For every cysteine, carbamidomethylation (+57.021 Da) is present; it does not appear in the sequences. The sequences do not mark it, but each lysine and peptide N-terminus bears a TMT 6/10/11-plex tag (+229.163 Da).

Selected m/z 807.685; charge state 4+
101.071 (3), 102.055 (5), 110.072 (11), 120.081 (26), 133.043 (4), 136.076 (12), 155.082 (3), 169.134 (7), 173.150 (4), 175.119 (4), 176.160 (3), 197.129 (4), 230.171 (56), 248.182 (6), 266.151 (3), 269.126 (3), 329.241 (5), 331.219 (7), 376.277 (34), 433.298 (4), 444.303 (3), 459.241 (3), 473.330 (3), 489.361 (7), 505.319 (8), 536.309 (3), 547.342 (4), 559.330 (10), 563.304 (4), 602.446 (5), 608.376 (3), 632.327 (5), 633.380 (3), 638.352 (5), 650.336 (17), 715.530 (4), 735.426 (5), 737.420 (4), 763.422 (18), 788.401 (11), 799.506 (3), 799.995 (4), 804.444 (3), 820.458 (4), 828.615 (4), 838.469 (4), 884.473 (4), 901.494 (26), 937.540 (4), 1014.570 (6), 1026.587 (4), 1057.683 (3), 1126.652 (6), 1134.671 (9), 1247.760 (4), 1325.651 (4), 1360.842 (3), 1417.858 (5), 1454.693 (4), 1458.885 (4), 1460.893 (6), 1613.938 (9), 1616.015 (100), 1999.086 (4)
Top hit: EGFSIPVSADGFKFGISEPGNQEK, fairly confident
Modified residues: only the fixed ones
Monoisotopic mass: 3226.7119 Da
Bonds covered: 8 of 23
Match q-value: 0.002
Residues whose order the peaks leave open: E1-F3, P6-E18, G20-N21
Matched peaks: 101.071 imm Q, 102.055 imm E, 120.081 imm F, 230.171 cleaved tag, 269.126 int PGN, 331.219 a1, 376.277 y1, 505.319 y2, 563.304 b3, 632.327 b4-H2O, 633.380 y3, 650.336 b4, 735.426 a5, 763.422 b5, 804.444 y5, 884.473 y6-NH3, 901.494 y6

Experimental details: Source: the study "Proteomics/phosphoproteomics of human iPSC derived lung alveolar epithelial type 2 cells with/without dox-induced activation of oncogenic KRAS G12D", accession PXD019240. The sample comes from Homo sapiens. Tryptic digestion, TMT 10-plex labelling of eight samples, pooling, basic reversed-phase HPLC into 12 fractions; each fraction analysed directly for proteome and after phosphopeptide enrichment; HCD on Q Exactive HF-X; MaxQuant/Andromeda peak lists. Experimental condition: strain: iPSC line with NKX2-1 GFP and SFTPC tdTomato reporters; material: iPSC-derived alveolar epithelial type 2 cells; genotype: doxycycline-inducible KRAS G12D in AAVS1; extract: whole proteome; tmt mix: doxycycline vs vehicle. Proteins were proteolysed with trypsin. Instrument = Q Exactive HF-X. Fragments with a clear isotope pattern were recalculated as singly charged ions.